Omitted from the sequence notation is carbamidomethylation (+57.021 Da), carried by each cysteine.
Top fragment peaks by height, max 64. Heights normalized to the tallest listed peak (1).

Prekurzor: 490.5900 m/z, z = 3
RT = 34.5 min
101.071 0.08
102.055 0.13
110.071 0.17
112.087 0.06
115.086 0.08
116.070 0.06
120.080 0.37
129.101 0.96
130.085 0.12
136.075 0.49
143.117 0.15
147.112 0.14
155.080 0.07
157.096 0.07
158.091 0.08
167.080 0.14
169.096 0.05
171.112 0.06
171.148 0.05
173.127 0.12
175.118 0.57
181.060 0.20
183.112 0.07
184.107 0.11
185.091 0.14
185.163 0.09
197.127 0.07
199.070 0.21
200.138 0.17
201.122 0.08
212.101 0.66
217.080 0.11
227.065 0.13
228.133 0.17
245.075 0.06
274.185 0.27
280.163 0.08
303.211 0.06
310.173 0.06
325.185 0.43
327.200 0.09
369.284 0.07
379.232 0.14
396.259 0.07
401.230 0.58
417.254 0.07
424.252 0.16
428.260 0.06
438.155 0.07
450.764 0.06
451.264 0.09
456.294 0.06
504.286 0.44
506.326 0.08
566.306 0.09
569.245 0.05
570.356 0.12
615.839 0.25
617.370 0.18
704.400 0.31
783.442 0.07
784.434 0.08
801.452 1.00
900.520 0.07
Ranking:
1. EDPN(deam)LVPSISNKR, 85%
2. EDPNLVPSISNKR selected as M+1, 15%
PTMs: deamidation on N4 | Monoisotopic mass: 1468.7522 Da | Mass error: -2.7 ppm | Taxon: Homo sapiens
Peak assignments (first sequence): 801.452: y_7; 401.230: y_7^2+; 175.118: y_1; 504.286: y_4; 704.400: y_6; 617.370: y_5; 102.055: a_1; 227.065: b_2-H2O; 217.080: a_2; 158.091: y_1-NH3; 900.520: y_8; 417.254: y_3; 783.442: y_7-H2O; 245.075: b_2; 112.087: immonium R-NH3; 450.764: y_8^2+; 303.211: y_2

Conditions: The origin of the sample is Homo sapiens. Sample conditions: material: peripheral blood mononuclear cells; treatment: inflammatory stimulation plus dexamethasone; extract: nuclear proteins; method: Q Exactive LC-MS/MS. The proteins underwent trypsin digestion. The data were collected using HCD fragmentation.